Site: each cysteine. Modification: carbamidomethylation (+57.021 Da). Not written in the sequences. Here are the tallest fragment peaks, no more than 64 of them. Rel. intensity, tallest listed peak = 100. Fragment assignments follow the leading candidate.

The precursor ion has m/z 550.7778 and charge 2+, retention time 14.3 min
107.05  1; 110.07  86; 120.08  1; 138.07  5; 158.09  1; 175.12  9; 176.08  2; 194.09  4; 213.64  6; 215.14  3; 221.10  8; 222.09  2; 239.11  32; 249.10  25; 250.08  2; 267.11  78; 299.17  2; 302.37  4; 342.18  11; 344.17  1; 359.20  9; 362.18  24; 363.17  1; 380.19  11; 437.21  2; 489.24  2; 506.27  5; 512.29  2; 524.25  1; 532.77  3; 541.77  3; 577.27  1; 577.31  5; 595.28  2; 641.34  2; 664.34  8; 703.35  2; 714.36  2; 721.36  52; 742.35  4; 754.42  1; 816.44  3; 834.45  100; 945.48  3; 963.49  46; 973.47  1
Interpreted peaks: 175.12 y1+ | 359.20 y3+ | 506.27 y4+ | 577.31 y5+ | 664.34 y6+ | 721.36 y7+ | 834.45 y8+ | 963.49 y9+ | 267.11 b2+ | 380.19 b3+ | 437.21 b4+ | 524.25 b5+ | 595.28 b6+ | 742.35 b7+ | 158.09 y1-NH3+ | 342.18 y3-NH3+ | 489.24 y4-NH3+ | 703.35 y7-H2O+ | 816.44 y8-H2O+ | 945.48 y9-H2O+ | 249.10 b2-H2O+ | 362.18 b3-H2O+ | 577.27 b6-H2O+ | 239.11 a2+ | 714.36 a7+ | 541.77 precursor-H2O++ | 363.17 GSAF internal | 110.07 imm H | 120.08 imm F
Interpretation: HEIGSAFPSR 99%
PTMs: none; Calculated mass: 1099.5411 Da; Precursor mass error: -0.0 ppm; Explained intensity: 91%; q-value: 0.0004; Protein: Cell shape-determining protein MreB (mreB_1, A0A0C9N220); Neutral mass: 1099.541 Da; Order taken from the database: P8-S9

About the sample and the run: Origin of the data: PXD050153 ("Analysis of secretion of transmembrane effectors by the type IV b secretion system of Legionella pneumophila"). Species: Legionella pneumophila. For digestion, trypsin was used. Setup: Q Exactive, HCD.